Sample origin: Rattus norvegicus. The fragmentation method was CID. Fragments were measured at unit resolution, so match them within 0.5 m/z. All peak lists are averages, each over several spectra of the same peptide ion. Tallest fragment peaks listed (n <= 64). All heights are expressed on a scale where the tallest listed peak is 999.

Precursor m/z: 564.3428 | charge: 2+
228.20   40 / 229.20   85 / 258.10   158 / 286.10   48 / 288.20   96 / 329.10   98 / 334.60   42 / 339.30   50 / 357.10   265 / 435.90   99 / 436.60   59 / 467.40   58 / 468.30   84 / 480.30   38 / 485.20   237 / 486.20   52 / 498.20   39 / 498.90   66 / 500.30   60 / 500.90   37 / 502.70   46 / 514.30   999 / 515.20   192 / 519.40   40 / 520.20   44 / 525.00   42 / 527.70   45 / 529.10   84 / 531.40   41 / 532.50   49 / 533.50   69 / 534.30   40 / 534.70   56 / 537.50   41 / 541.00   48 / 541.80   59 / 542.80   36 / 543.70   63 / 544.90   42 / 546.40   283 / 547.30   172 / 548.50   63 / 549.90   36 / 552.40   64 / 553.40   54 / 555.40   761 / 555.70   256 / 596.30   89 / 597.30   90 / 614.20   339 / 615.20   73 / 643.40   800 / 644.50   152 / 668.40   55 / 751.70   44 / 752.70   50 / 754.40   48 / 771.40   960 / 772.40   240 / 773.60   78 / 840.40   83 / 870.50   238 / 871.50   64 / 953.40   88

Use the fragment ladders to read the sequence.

The precursor at m/z 564.3428, charge 2+, has a neutral mass of 1126.671 Da.

y series, C-terminal residue first, counted from water plus a proton (19.018):
y2 288.20: +269.18 = tentatively L/I + R, order unknown
y4 514.30: +226.10 = tentatively E + P, or L/I + L/I, order unknown
y5 643.40: +129.10 = E
y6 771.40: +128.00 = K/Q
y7 870.50: +99.10 = V
Step from the last y ion to MH+: 257.18 = tentatively A + W, or E + K/Q, or R + T, order unknown

Stepping through the b ions from the N-terminus, beginning from a proton (1.007):
b2 258.10: +257.09 = tentatively A + W, or E + K/Q, or R + T, order unknown
b3 357.10: +99.00 = V
b4 485.20: +128.10 = K/Q
b5 614.20: +129.00 = E
b7 840.40: +226.20 = tentatively E + P, or L/I + L/I, order unknown
b8 953.40: +113.00 = L/I
From: last b ion; to: whole peptide (MH+ - H2O); difference: 156.27 = R

Reading, N- to C-terminus: <257.09>V(K/Q)E<226.20>LR (unresolved stretches are given as masses). L is written for L/I.

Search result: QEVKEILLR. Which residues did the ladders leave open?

The gap of 257.09 is QE, calculated 257.101.
The gap of 226.20 is IL, calculated 226.168.
Calculated mass 1126.671 Da; observed 1126.671 Da.

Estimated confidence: high
Matched peaks:
m/z 258.10: b(2)
m/z 288.20: y(2)
m/z 329.10: a(3)
m/z 357.10: b(3)
m/z 435.90: y(7)++
m/z 485.20: b(4)
m/z 486.20: b(4) M+1
m/z 500.30: y(8)++
m/z 514.30: y(4)
m/z 515.20: y(4) M+1
m/z 555.40: parent-H2O++
m/z 596.30: b(5)-H2O
m/z 597.30: b(5)-NH3
m/z 614.20: b(5)
m/z 615.20: b(5) M+1
m/z 643.40: y(5)
m/z 644.50: y(5) M+1
m/z 754.40: y(6)-NH3
m/z 771.40: y(6)
m/z 772.40: y(6) M+1
m/z 840.40: b(7)
m/z 870.50: y(7)
m/z 871.50: y(7) M+1
m/z 953.40: b(8)